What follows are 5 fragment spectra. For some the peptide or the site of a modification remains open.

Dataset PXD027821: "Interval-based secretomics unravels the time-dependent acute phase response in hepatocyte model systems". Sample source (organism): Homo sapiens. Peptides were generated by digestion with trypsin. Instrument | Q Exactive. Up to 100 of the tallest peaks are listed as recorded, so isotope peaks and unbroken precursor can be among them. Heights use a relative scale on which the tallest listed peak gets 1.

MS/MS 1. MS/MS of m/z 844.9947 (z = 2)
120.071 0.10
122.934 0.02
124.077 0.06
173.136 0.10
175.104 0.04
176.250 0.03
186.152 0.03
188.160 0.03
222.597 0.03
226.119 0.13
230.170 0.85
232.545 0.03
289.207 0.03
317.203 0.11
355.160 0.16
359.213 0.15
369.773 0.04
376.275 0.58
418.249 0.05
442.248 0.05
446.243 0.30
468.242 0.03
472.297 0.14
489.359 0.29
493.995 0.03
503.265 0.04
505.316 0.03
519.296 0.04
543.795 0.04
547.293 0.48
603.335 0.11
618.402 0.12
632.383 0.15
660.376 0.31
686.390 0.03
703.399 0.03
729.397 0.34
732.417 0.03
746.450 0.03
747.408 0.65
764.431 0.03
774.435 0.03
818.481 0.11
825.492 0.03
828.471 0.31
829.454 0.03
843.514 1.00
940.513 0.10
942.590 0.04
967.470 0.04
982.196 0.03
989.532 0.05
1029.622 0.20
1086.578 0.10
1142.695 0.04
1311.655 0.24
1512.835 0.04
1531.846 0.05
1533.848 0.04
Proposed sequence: (+229.16)-SETISVPQEIK(+229.16)
Match probability: 99%
PTMs: a TMT 6/10/11-plex tag on the N-terminus and a TMT 6/10/11-plex tag on K11
Molecular formula: C69[13C]8H131N15[15N]2O24
Order taken from the database: V6-Q8
Identified fragments:
376.275 → y1
489.359 → y2
618.402 → y3
942.590 → y6
1029.622 → y7
1142.695 → y8
317.203 → b1
446.243 → b2
547.293 → b3
660.376 → b4
747.408 → b5
729.397 → b5-H2O
828.471 → b6-H2O
289.207 → a1
418.249 → a2
519.296 → a3
632.383 → a4
226.119 → PQ internal
355.160 → PQE internal
468.242 → PQEI internal
230.170 → whole tag

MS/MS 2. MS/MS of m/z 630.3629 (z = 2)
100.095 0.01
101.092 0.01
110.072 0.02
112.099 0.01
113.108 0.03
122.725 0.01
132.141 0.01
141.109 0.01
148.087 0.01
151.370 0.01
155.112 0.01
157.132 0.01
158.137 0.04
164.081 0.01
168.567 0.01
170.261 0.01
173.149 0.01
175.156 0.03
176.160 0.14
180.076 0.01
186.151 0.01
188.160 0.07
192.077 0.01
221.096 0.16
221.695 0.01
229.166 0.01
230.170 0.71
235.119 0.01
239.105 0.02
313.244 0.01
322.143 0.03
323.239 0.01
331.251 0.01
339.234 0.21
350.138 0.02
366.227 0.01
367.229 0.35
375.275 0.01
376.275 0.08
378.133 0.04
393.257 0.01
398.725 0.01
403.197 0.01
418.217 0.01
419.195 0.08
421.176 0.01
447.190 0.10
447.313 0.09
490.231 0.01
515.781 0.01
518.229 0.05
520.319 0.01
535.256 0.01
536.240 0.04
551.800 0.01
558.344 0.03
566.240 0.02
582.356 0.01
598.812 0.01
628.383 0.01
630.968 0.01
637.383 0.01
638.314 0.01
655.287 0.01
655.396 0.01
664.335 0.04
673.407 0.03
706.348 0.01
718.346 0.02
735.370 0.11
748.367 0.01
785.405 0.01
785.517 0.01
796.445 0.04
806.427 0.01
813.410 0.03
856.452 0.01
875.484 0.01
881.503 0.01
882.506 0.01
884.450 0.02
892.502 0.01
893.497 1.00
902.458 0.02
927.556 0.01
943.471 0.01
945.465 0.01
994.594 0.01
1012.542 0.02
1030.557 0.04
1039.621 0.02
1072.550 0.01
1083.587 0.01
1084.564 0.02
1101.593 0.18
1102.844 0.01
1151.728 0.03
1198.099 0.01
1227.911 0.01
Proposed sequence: (+229.16)-HAM(+15.99)EVAK(+229.16)
Match probability: 70%
Identified fragments:
376.275 → y1
447.313 → y2
893.497 → y6
367.229 → b1
813.410 → b5
884.450 → b6
875.484 → y6-H2O
339.234 → a1
856.452 → a6
447.190 → AM(+15.99)EV internal
110.072 → imm. H
230.170 → whole tag

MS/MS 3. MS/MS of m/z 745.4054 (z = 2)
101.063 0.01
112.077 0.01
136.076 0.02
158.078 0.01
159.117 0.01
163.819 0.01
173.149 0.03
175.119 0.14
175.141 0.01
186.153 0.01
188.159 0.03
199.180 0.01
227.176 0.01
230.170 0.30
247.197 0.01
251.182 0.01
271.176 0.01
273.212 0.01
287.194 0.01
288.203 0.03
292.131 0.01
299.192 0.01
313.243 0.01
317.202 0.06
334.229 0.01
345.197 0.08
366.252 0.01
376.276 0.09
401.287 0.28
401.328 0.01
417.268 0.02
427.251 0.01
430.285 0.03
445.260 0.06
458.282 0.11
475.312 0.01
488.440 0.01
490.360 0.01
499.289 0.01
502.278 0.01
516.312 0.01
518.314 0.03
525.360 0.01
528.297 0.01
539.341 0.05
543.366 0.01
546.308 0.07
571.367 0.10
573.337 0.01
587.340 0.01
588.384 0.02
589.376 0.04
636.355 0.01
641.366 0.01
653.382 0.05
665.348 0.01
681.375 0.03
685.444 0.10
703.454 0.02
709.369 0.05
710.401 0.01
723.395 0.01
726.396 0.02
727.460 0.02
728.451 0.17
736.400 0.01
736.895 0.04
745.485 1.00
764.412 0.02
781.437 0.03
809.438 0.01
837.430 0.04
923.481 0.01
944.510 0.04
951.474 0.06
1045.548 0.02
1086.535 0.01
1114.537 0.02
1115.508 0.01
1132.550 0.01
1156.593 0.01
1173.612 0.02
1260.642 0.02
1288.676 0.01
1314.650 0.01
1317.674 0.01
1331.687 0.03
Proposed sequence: (+229.16)-SQTYQNYK(+229.16)
Match probability: 99%
PTMs: a TMT 6/10/11-plex tag on the N-terminus and a TMT 6/10/11-plex tag on K8
Molecular formula: C61[13C]8H106N14[15N]2O20
Order taken from the database: none
Identified fragments:
376.276 → y1
539.341 → y2
653.382 → y3
781.437 → y4
944.510 → y5
1045.548 → y6
1173.612 → y7
317.202 → b1
445.260 → b2
546.308 → b3
709.369 → b4
837.430 → b5
951.474 → b6
1114.537 → b7
636.355 → y3-NH3
764.412 → y4-NH3
1156.593 → y7-NH3
427.251 → b2-H2O
528.297 → b3-H2O
417.268 → a2
518.314 → a3
681.375 → a4
809.438 → a5
923.481 → a6
1086.535 → a7
736.400 → prec-H2O^2
736.895 → prec-NH3^2
136.076 → imm. Y
230.170 → whole tag

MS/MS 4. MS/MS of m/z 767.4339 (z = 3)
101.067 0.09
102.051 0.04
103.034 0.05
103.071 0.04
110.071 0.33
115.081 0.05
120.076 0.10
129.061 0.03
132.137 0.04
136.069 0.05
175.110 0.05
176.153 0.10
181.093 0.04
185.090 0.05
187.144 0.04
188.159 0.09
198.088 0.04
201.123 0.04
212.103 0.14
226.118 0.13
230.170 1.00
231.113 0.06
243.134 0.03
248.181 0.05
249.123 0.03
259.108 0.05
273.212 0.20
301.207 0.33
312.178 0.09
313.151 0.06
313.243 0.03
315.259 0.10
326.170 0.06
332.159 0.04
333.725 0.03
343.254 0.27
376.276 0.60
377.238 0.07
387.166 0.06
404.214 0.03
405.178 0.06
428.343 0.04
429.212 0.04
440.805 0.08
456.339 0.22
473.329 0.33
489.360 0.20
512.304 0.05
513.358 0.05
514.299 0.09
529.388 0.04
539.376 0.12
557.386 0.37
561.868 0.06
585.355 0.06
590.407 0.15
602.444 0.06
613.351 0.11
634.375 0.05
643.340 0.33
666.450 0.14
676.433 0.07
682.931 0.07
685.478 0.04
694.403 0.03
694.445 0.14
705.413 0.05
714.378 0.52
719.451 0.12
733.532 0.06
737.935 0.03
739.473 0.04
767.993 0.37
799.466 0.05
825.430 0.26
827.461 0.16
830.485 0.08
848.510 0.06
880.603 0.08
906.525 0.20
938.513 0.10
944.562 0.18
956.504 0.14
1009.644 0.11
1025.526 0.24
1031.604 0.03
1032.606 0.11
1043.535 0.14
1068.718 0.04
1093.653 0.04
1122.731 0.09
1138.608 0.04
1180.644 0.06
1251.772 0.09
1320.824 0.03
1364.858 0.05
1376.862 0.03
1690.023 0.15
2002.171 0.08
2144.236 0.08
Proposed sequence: (+229.16)-FHEALESILSPQETLK(+229.16)
Match probability: 99%
PTMs: a TMT 6/10/11-plex tag on the N-terminus and a TMT 6/10/11-plex tag on K16
Molecular formula: C99[13C]8H172N22[15N]2O31
Order taken from the database: I8-S10, P11-Q12
Identified fragments:
376.276 → y1
489.360 → y2
590.407 → y3
719.451 → y4
944.562 → y6
377.238 → b1
514.299 → b2
643.340 → b3
714.378 → b4
827.461 → b5
956.504 → b6
1043.535 → b7
830.485 → y5-NH3
1025.526 → b7-H2O
1138.608 → b8-H2O
799.466 → a5
313.151 → SPQ internal
110.071 → imm. H
230.170 → whole tag

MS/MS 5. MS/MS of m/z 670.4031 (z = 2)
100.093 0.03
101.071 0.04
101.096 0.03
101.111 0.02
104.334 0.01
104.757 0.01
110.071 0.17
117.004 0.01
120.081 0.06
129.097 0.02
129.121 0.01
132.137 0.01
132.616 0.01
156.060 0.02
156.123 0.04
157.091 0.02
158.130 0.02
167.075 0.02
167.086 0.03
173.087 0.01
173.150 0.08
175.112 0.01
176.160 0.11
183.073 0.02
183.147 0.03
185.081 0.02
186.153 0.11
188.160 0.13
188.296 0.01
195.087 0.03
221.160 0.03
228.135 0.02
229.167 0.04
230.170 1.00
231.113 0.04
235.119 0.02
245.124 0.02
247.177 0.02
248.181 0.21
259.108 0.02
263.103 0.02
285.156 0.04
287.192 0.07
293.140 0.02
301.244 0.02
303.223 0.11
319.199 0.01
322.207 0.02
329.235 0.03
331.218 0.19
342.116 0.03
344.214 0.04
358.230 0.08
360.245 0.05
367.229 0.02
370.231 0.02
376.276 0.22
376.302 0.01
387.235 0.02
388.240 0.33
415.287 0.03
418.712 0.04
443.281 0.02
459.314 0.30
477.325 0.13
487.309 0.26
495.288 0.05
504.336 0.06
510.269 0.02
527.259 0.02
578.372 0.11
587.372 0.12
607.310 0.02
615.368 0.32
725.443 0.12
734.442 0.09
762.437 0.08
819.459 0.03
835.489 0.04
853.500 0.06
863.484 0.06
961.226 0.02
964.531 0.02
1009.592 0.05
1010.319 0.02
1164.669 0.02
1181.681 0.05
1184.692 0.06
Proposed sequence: (+229.16)-TGVQFTTK(+229.16)
Match probability: 99%
PTMs: a TMT 6/10/11-plex tag on the N-terminus and a TMT 6/10/11-plex tag on K8
Molecular formula: C55[13C]8H104N12[15N]2O17
Order taken from the database: none
Identified fragments:
376.276 → y1
477.325 → y2
578.372 → y3
725.443 → y4
853.500 → y5
1009.592 → y7
331.218 → b1
388.240 → b2
487.309 → b3
615.368 → b4
762.437 → b5
863.484 → b6
964.531 → b7
835.489 → y5-H2O
370.231 → b2-H2O
303.223 → a1
360.245 → a2
459.314 → a3
587.372 → a4
734.442 → a5
228.135 → VQ internal
285.156 → GVQ internal
101.071 → imm. Q
120.081 → imm. F
230.170 → whole tag